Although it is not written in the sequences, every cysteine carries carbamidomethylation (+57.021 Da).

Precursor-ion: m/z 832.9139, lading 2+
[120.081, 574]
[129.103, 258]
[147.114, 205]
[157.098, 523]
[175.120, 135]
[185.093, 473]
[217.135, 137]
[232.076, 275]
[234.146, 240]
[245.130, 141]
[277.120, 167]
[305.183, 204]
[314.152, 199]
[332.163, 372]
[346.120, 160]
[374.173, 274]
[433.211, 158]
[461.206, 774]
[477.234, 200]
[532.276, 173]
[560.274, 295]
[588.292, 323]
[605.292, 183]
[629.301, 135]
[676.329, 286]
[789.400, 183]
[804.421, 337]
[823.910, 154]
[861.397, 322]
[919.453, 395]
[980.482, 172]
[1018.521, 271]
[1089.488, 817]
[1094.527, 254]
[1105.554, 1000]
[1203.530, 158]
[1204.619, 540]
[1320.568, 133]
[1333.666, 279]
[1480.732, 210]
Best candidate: SPFEVSVDKAQGDASK (confident, 99%)
Chemical formula: C71H113N19O27 | Calculated monoisotopic mass: 1663.8053 Da | Bond coverage: 14 of 15 | Source protein: Filamin-B (FLNB, O75369) | Location: 341-356 | Observed mass: 1663.813 Da | Order not fixed by the main ion series: G12-D13
Explained peaks:
[120.081, 574] [imm F]
[129.103, 258] [y1-H2O]
[147.114, 205] [y1]
[157.098, 523] [a2]
[175.120, 135] [?]
[185.093, 473] [b2]
[217.135, 137] [int(PF-CO)]
[232.076, 275] [?]
[234.146, 240] [y2]
[245.130, 141] [int(PF)]
[277.120, 167] [int(FE)]
[305.183, 204] [y3]
[314.152, 199] [b3-H2O]
[332.163, 372] [b3]
[346.120, 160] [?]
[374.173, 274] [int(PFE)]
[433.211, 158] [a4]
[461.206, 774] [b4]
[477.234, 200] [y5]
[532.276, 173] [a5]
[560.274, 295] [b5]
[588.292, 323] [?]
[605.292, 183] [y6]
[629.301, 135] [b6-H2O]
[676.329, 286] [y7]
[789.400, 183] [y15++]
[804.421, 337] [y8]
[823.910, 154] [precursor-H2O++]
[861.397, 322] [b8]
[919.453, 395] [y9]
[980.482, 172] [?]
[1018.521, 271] [y10]
[1089.488, 817] [?]
[1094.527, 254] [?]
[1105.554, 1000] [y11]
[1203.530, 158] [?]
[1204.619, 540] [y12]
[1320.568, 133] [?]
[1333.666, 279] [y13]
[1480.732, 210] [y14]

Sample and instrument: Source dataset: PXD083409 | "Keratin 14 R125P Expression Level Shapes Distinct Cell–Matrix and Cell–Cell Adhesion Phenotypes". The sample was sourced from Homo sapiens. Protease for the digest: trypsin. MS used: Q Exactive HF.